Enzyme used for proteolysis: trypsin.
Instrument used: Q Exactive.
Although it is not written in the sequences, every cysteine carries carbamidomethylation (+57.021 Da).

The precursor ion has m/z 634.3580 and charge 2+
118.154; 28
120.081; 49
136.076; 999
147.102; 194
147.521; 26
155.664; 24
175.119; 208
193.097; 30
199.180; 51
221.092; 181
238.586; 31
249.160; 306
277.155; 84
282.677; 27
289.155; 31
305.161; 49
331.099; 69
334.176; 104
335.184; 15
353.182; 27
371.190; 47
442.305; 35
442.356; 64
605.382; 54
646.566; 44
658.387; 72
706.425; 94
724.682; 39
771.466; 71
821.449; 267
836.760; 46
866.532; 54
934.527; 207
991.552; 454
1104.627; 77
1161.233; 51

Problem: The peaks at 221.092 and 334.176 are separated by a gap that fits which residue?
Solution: Observed difference: 113.084. Matching residue: leucine or isoleucine (L/I). Residue mass: 113.084.

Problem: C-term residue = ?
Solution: Arginine [R].

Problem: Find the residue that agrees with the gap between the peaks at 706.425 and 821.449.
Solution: Observed 115.024, residue mass 115.027, matched to aspartate (D).

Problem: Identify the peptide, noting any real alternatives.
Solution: {"YGLLDTAVLFR": "99%"}

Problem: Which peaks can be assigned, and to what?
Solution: {"120.081": "immonium F", "136.076": "immonium Y", "175.119": "y1", "193.097": "a2", "221.092": "b2", "305.161": "y2-NH3", "334.176": "b3", "605.382": "y5", "706.425": "y6", "821.449": "y7", "934.527": "y8", "1104.627": "y10"}

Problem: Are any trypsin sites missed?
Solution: None were missed.

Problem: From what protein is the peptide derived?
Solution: Outer membrane protein beta-barrel domain-containing protein (HMPREF9195_02326, A0AA87TDZ0, Treponema medium), residues 91 to 101 (shared; other genes: 1).

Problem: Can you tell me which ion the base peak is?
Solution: That peak, m/z 136.076, is immonium Y: the immonium ion of tyrosine.

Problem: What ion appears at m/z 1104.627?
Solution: What appears at m/z 1104.627 is y10, namely the last 10 residues (GLLDTAVLFR), charge 1+.